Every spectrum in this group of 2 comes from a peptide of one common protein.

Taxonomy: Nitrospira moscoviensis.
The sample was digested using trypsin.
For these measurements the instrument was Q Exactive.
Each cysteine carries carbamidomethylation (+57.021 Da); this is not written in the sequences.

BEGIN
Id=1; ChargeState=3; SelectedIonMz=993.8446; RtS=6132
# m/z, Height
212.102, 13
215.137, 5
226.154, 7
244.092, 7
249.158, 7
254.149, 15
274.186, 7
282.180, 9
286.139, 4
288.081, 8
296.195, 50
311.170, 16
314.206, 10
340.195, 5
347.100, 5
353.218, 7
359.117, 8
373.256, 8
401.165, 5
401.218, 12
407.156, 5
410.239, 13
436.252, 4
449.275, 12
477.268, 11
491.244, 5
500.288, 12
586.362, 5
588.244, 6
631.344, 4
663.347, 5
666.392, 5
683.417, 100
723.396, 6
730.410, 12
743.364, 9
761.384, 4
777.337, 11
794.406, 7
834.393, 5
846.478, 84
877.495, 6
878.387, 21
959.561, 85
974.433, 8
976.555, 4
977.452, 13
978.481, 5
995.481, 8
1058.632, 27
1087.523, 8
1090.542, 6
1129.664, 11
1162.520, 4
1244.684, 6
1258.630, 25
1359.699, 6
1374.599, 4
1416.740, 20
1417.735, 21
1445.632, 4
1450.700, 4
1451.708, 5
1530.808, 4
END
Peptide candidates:
1. VTLYPGVFVGADCAIGDDAVLYPNVVVR	secure, 99%
What each peak is:
274.186	y_2
373.256	y_3
586.362	y_5
683.417	y_6
846.478	y_7
959.561	y_8
1058.632	y_9
1129.664	y_10
1244.684	y_11
1416.740	y_13
314.206	b_3
477.268	b_4
631.344	b_6
730.410	b_7
976.555	b_9
1450.700	b_14
666.392	y_6-NH3
296.195	b_3-H2O
449.275	a_4
212.102	PN internal
215.137	TL internal
244.092	GAD internal
254.149	PGV internal
286.139	IGD internal
288.081	GDD internal
311.170	PNV internal
347.100	ADC internal
359.117	GDDA internal
401.165	IGDD internal
401.218	PGVF internal
410.239	PNVV internal
500.288	PGVFV internal
1417.735	y_13 M+1
1451.708	b_14 M+1

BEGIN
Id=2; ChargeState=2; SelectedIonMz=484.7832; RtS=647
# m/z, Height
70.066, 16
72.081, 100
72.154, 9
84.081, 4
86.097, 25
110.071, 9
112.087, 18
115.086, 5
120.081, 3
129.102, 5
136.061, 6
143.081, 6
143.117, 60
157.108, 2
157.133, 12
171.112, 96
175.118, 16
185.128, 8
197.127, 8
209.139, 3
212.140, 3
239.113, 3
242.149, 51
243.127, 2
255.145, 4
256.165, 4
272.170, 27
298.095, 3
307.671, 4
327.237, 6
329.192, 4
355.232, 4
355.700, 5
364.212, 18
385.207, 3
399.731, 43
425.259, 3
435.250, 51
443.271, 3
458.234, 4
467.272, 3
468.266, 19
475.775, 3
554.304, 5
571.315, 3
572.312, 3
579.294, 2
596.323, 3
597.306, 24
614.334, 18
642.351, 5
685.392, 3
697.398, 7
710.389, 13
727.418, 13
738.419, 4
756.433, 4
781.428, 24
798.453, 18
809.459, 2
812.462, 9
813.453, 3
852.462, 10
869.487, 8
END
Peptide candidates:
1. VAALEGRPR	secure, 99%
What each peak is:
175.118	y_1
272.170	y_2
614.334	y_5
307.671	y_5 2+
727.418	y_6
364.212	y_6 2+
798.453	y_7
399.731	y_7 2+
869.487	y_8
435.250	y_8 2+
171.112	b_2
242.149	b_3
355.232	b_4
697.398	b_7
157.108	y_1-H2O
255.145	y_2-NH3
468.266	y_4-NH3
596.323	y_5-H2O
597.306	y_5-NH3
710.389	y_6-NH3
355.700	y_6-NH3 2+
781.428	y_7-NH3
852.462	y_8-NH3
143.117	a_2
327.237	a_4
475.775	parent-H2O 2+
115.086	AA-CO internal
143.081	AA internal
157.133	AL-CO internal
185.128	AL internal
256.165	AAL internal
385.207	AALE internal
70.066	imm P
72.081	imm V
86.097	imm L/I
112.087	imm R-NH3

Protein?
UDP-3-O-acylglucosamine N-acyltransferase (lpxD, A0A0K2GBE5).

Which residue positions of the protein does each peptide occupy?
VTLYPGVFVGADCAIGDDAVLYPNVVVR (139-166), VAALEGRPR (341-349).

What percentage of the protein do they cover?
10%, that is 37 of 363 residues.